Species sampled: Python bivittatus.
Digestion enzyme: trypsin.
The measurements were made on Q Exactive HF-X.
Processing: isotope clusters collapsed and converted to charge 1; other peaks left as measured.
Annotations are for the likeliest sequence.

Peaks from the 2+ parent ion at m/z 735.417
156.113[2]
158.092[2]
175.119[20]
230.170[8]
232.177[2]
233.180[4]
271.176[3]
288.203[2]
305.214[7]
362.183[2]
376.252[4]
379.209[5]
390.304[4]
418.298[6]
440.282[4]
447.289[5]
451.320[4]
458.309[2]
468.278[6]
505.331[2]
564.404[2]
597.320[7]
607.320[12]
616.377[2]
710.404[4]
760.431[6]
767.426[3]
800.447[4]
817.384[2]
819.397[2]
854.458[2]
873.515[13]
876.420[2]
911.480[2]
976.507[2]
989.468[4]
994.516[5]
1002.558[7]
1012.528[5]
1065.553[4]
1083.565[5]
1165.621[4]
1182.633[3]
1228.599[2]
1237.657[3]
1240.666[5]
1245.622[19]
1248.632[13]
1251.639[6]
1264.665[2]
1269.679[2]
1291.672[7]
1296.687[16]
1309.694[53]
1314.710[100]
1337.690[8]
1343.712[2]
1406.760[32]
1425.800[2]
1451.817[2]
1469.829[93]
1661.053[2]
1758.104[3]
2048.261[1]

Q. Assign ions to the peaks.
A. {"precursor": 1469.829, "y1": 175.119, "y9": 873.515, "y10": 1002.558, "b2": 597.320, "intact tag": 305.214, "y8": 760.431, "b1": 468.278, "b8": 1083.565, "b7-H2O": 994.516, "b7": 1012.528, "b3": 710.404, "b8-H2O": 1065.553, "a1": 440.282, "y2-NH3": 271.176, "b4": 767.426, "b9": 1182.633, "y1-NH3": 158.092, "y2": 288.203, "y6": 616.377, "b6": 911.480, "b5": 854.458, "y4": 458.309}

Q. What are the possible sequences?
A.
#1 [TMTpro]-YELGSGTAVLR (99%)

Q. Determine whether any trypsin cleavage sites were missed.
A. There are none.

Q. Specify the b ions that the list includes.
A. b1, b2, b3, b4, b5, b6, b7, b8 and b9.

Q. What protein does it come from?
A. Basement membrane-specific heparan sulfate proteoglycan core protein (HSPG2, A0A9F5JAX4), residues 4084 to 4094.

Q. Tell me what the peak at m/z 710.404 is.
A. The peak at m/z 710.404 is b3: the first 3 residues (YEL), charge 1+.